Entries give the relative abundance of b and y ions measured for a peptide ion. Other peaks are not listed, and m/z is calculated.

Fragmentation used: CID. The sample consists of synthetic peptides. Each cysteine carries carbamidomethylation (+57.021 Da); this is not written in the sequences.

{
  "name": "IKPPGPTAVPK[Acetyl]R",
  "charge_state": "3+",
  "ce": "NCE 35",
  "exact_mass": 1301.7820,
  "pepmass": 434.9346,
  "productMz": [175.119, 221.642, 242.186, 271.176, 295.687, 306.695, 345.224, 346.211, 381.729, 405.745, 442.277, 493.313, 531.309, 541.346, 564.842, 595.356, 612.383, 691.414, 713.430, 762.451, 861.519],
  "h": [0.02, 0.10, 0.21, 0.05, 0.02, 0.01, 0.09, 0.06, 0.16, 0.03, 0.83, 0.03, 1.00, 0.12, 0.01, 0.19, 0.11, 0.03, 0.03, 0.07, 0.03],
  "assignment": ["y1", "y3++", "b2", "y4++", "b6++", "y5++", "y2", "b7++", "b8++", "y7++", "y3", "b5", "y10++", "y4", "b11++", "y11++", "y5", "b7", "y6", "b8", "b9"]
}

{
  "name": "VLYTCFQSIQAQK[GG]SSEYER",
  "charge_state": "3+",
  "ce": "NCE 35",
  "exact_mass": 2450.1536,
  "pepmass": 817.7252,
  "productMz": [304.162, 376.223, 467.225, 477.271, 506.738, 570.768, 596.267, 606.286, 637.301, 670.315, 683.299, 726.857, 770.332, 784.370, 834.403, 841.422, 884.938, 907.937, 912.428, 928.454, 992.975, 999.460, 1012.469, 1038.476, 1074.507, 1112.544, 1120.008, 1140.528, 1176.550, 1211.565, 1240.603, 1311.640, 1339.624],
  "h": [0.01, 0.04, 0.05, 0.03, 0.07, 0.04, 0.04, 0.16, 0.04, 0.10, 0.08, 0.08, 0.31, 0.05, 0.07, 0.02, 0.02, 0.12, 0.03, 0.01, 0.02, 0.02, 0.07, 0.64, 0.02, 0.10, 1.00, 0.02, 0.05, 0.02, 0.01, 0.01, 0.02],
  "assignment": ["y2", "b3", "y3", "b4", "y7++", "y8++", "y4", "y9++", "b5", "y10++", "y5", "y11++", "y6", "b6", "y13++", "b13++", "b14++", "y14++", "b7", "b15++", "b16++", "b8", "y7", "y16++", "b17++", "b9", "y17++", "y8", "y18++", "y9", "b10", "b11", "y10"]
}

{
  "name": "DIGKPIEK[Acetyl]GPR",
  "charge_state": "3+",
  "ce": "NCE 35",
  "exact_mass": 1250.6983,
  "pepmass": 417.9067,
  "productMz": [229.118, 329.193, 499.299, 511.287, 512.301],
  "h": [0.11, 0.03, 0.01, 0.01, 1.00],
  "assignment": ["b2", "y3", "y4", "b5", "y9++"]
}

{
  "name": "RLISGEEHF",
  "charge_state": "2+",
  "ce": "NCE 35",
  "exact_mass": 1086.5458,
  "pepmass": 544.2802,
  "productMz": [166.086, 303.145, 383.277, 432.188, 461.741, 466.230, 470.309, 527.330, 618.252, 656.373, 705.284, 785.415, 922.474, 931.452],
  "h": [0.01, 0.11, 0.04, 0.10, 1.00, 0.01, 0.02, 0.08, 0.02, 0.28, 0.03, 0.48, 0.03, 0.01],
  "assignment": ["y1", "y2", "b3", "y3", "b8++", "y8++", "b4", "b5", "y5", "b6", "y6", "b7", "b8", "y8"]
}

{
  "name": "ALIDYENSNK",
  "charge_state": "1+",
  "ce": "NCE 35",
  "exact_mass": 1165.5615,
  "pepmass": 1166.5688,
  "productMz": [348.188, 413.239, 462.231, 576.303, 591.273, 705.345, 754.337, 819.388, 869.364, 906.420, 982.448, 1020.463, 1095.532],
  "h": [0.03, 0.04, 0.34, 0.07, 0.21, 0.16, 1.00, 0.09, 0.38, 0.13, 0.23, 0.06, 0.04],
  "assignment": ["y3", "b4", "y4", "b5", "y5", "b6", "y6", "b7", "y7", "b8", "y8", "b9", "y9"]
}

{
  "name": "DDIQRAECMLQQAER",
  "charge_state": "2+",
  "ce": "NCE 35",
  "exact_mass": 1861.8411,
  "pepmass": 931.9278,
  "productMz": [503.257, 628.305, 631.316, 696.330, 744.400, 760.359, 816.901, 828.385, 874.414, 875.440, 1035.471, 1119.456, 1164.514, 1232.540, 1235.551, 1360.598, 1488.657, 1688.737],
  "h": [0.01, 0.02, 0.02, 0.01, 0.03, 0.02, 1.00, 0.06, 0.58, 0.05, 0.12, 0.02, 0.05, 0.04, 0.09, 0.03, 0.02, 0.06],
  "assignment": ["y4", "b5", "y5", "y11++", "y6", "y12++", "y13++", "b7", "y14++", "y7", "y8", "b9", "y9", "b10", "y10", "b11", "b12", "b14"]
}

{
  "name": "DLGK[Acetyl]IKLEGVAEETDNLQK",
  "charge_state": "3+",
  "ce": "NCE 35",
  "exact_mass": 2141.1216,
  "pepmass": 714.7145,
  "productMz": [229.118, 275.171, 359.690, 388.255, 424.211, 456.245, 470.279, 488.733, 498.790, 502.298, 524.251, 548.324, 569.329, 573.786, 583.843, 602.296, 617.325, 648.364, 666.818, 697.424, 723.360, 763.409, 787.407, 810.508, 820.923, 843.949, 847.416, 877.944, 929.002, 934.486, 939.551, 957.513, 976.458, 996.572, 998.515, 1014.055, 1047.495, 1095.641, 1166.678, 1295.721],
  "h": [0.04, 0.05, 0.01, 0.06, 0.02, 0.11, 0.02, 0.04, 0.03, 0.10, 0.10, 0.28, 0.10, 0.02, 0.40, 0.03, 0.21, 0.36, 0.02, 0.11, 0.01, 0.30, 0.05, 0.04, 0.14, 0.07, 0.25, 0.13, 0.03, 0.43, 0.08, 0.40, 0.27, 0.06, 1.00, 0.01, 0.15, 0.21, 0.10, 0.02],
  "assignment": ["b2", "y2", "y6++", "y3", "y7++", "b4", "b8++", "y8++", "b9++", "y4", "y9++", "b10++", "b5", "y10++", "b11++", "y11++", "y5", "b12++", "y12++", "b6", "y13++", "b14++", "y14++", "b7", "b15++", "y15++", "y7", "b16++", "y16++", "b17++", "b8", "y17++", "y8", "b9", "b18++", "y18++", "y9", "b10", "b11", "b12"]
}

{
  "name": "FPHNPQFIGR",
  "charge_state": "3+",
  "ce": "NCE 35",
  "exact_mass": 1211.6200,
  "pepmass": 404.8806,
  "productMz": [175.119, 232.140, 246.650, 345.224, 359.206, 361.174, 382.187, 416.227, 434.709, 484.757, 492.293, 496.230, 533.283, 721.342],
  "h": [0.02, 0.05, 0.02, 0.12, 0.11, 0.18, 0.02, 0.01, 0.03, 0.06, 1.00, 0.05, 0.09, 0.02],
  "assignment": ["y1", "y2", "y4++", "y3", "y6++", "b6++", "b3", "y7++", "b7++", "y8++", "y4", "b4", "y9++", "b6"]
}

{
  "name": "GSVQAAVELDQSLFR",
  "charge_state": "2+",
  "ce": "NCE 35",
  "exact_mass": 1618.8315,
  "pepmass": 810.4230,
  "productMz": [322.187, 372.188, 435.271, 439.740, 443.225, 504.261, 514.262, 522.303, 589.314, 613.330, 650.362, 688.862, 738.396, 742.373, 765.389, 781.912, 855.457, 878.473, 970.484, 1007.516, 1098.543, 1106.584, 1177.621, 1185.575, 1248.658, 1298.659, 1445.727],
  "h": [0.27, 0.04, 0.21, 0.04, 0.08, 0.01, 0.14, 0.44, 0.04, 0.41, 0.37, 0.10, 0.17, 0.27, 0.63, 0.03, 0.31, 0.37, 0.31, 1.00, 0.27, 0.48, 0.31, 0.18, 0.18, 0.24, 0.18],
  "assignment": ["y2", "b4", "y3", "y7++", "b5", "y8++", "b6", "y4", "y10++", "b7", "y5", "y12++", "y13++", "b8", "y6", "y14++", "b9", "y7", "b10", "y8", "b11", "y9", "y10", "b12", "y11", "b13", "b14"]
}

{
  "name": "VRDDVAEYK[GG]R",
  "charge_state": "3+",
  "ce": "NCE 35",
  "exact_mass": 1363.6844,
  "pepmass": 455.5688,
  "productMz": [175.119, 243.619, 256.177, 290.664, 293.153, 328.672, 355.185, 371.204, 390.704, 393.193, 417.257, 440.238, 474.725, 486.231, 497.751, 580.320, 585.299, 595.794, 656.336, 709.363, 780.400, 785.379, 948.442],
  "h": [0.09, 0.03, 0.02, 0.25, 0.04, 0.15, 0.06, 0.02, 0.41, 0.18, 1.00, 0.33, 0.03, 0.31, 0.01, 0.68, 0.65, 0.11, 0.44, 0.45, 0.08, 0.22, 0.02],
  "assignment": ["y1", "b4++", "b2", "y3++", "b5++", "b6++", "y4++", "b3", "y5++", "b7++", "y2", "y6++", "b8++", "b4", "y7++", "y3", "b5", "b9++", "b6", "y4", "y5", "b7", "b8"]
}

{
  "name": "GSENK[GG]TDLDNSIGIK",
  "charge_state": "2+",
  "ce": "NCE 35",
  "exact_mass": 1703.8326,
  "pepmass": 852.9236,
  "productMz": [317.218, 388.146, 423.683, 430.302, 517.334, 538.285, 594.760, 630.284, 631.377, 659.354, 716.376, 723.329, 731.332, 746.404, 779.871, 780.897, 824.413, 859.488, 959.443, 974.515, 1074.470, 1075.563, 1188.513, 1275.545, 1317.701, 1388.629, 1431.744, 1445.650, 1558.734],
  "h": [0.18, 0.03, 0.01, 0.08, 0.10, 0.02, 0.02, 0.26, 0.36, 0.11, 0.28, 0.03, 0.16, 0.39, 0.04, 0.08, 0.11, 0.20, 0.13, 0.53, 0.14, 1.00, 0.04, 0.03, 0.10, 0.14, 0.02, 0.03, 0.10],
  "assignment": ["y3", "b4", "b7++", "y4", "y5", "y10++", "b10++", "b5", "y6", "y11++", "y12++", "b13++", "b6", "y7", "b14++", "y13++", "y14++", "y8", "b8", "y9", "b9", "y10", "b10", "b11", "y11", "b12", "y12", "b13", "b14"]
}

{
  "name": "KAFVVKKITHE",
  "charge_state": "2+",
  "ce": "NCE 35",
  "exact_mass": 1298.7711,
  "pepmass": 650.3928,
  "productMz": [200.139, 285.119, 347.208, 386.167, 401.271, 427.758, 446.276, 457.813, 477.293, 499.251, 508.337, 545.345, 550.827, 576.866, 586.345, 627.346, 673.440, 755.441, 801.535, 854.509, 914.619, 953.578, 1015.666, 1100.646, 1171.683],
  "h": [0.01, 0.10, 0.03, 0.11, 0.02, 0.02, 0.11, 0.02, 0.11, 0.09, 0.01, 0.18, 0.45, 1.00, 0.52, 0.26, 0.10, 0.22, 0.09, 0.33, 0.14, 0.18, 0.10, 0.09, 0.07],
  "assignment": ["b2", "y2", "b3", "y3", "b7++", "y7++", "b4", "b8++", "y8++", "y4", "b9++", "b5", "y9++", "b10++", "y10++", "y5", "b6", "y6", "b7", "y7", "b8", "y8", "b9", "y9", "y10"]
}